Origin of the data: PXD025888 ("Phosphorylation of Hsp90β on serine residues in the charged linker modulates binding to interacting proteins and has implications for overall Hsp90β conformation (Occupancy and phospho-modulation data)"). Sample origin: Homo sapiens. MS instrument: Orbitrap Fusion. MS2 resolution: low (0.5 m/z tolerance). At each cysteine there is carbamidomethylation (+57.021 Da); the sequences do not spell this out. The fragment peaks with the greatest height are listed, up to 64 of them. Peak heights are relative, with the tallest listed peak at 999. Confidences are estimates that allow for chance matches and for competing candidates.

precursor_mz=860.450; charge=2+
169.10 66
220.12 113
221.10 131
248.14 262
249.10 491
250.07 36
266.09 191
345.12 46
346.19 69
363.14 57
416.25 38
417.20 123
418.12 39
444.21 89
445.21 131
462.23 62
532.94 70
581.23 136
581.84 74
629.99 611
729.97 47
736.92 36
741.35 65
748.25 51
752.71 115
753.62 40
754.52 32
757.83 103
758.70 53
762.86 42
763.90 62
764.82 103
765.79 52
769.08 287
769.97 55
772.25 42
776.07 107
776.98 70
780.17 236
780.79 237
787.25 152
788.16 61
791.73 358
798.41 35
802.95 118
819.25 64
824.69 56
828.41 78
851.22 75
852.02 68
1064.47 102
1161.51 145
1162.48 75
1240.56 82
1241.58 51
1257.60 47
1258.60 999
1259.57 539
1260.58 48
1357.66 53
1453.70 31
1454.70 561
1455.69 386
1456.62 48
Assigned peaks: 248.14 b2-H2O, 249.10 b2-NH3, 266.09 b2, 345.12 b3-H2O, 346.19 b3-NH3, 363.14 b3, 444.21 b4-H2O, 445.21 b4-NH3, 462.23 b4, 532.94 y9(2+), 581.23 y10(2+), 629.99 y11(2+), 1064.47 y9, 1161.51 y10, 1162.48 y10 13C, 1240.56 y11-H2O, 1258.60 y11, 1259.57 y11 13C, 1357.66 y12, 1454.70 y13, 1455.69 y13 13C
Proposed peptide: QHPVPPPAQNQNQVR[Label:13C(6)15N(4)]
Estimated confidence: firm, 99%
Close rivals: none found
Molecular formula: C67[13C]6H116N22[15N]4O22
Calculated monoisotopic mass: 1718.8840 Da
Source protein: Zyxin (ZYX, Q15942)
Protein positions: 329-343
Protein's organism: Homo sapiens